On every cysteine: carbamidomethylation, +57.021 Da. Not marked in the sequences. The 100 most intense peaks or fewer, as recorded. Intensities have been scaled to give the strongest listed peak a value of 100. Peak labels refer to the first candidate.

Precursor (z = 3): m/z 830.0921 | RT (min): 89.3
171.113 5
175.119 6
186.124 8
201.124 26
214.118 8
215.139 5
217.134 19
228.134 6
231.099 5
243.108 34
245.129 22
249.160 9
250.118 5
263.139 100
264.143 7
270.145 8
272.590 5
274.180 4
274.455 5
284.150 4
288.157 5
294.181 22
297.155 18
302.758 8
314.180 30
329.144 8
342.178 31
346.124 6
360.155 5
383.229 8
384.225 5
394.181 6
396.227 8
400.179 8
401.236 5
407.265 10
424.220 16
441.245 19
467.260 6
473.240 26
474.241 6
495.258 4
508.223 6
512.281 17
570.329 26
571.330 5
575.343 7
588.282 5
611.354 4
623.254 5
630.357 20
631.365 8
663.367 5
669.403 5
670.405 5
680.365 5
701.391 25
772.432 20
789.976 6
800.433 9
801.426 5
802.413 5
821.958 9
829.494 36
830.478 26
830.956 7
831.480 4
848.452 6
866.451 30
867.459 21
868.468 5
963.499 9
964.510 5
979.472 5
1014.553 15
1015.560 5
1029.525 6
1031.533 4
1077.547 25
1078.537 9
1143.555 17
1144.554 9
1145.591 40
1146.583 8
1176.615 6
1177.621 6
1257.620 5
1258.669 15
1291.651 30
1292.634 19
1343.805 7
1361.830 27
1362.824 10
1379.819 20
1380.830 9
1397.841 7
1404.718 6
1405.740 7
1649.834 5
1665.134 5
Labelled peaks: 294.181 is y2 | 407.265 is y3 | 570.329 is y4 | 669.403 is y5 | 800.433 is y6 | 963.499 is y7 | 1077.547 is y8 | 1176.615 is y9 | 1291.651 is y10 | 1404.718 is y11 | 243.108 is b3 | 342.178 is b4 | 441.245 is b5 | 512.281 is b6 | 611.354 is b7 | 424.220 is b5-NH3 | 495.258 is b6-NH3 | 314.180 is a4 | 329.144 is internal-VND | 360.155 is internal-DPF | 384.225 is internal-ANVV | 394.181 is internal-YMV | 473.240 is internal-DPFI | 508.223 is internal-VNYM | 474.241 is internal-DPFI 13C | 571.330 is y4 13C | 964.510 is y7 13C | 1177.621 is y9 13C
Interpretation: GANVVAVNDPFIDVNYMVYLFK (99%)
Molecular formula: C117H174N26O32S
Monoisotopic mass: 2487.2508 Da
Explained intensity: 31%
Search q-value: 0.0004
Measured neutral mass: 2487.254 Da
Residues whose order the peaks leave open: G1-N3, N8-F11, F21-K22

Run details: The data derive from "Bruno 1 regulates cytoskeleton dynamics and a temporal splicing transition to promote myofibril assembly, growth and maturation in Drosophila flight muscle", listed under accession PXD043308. The specimen is from Drosophila melanogaster. Proteins were cut into peptides with trypsin. Instrument: Q Exactive HF; fragmentation: HCD.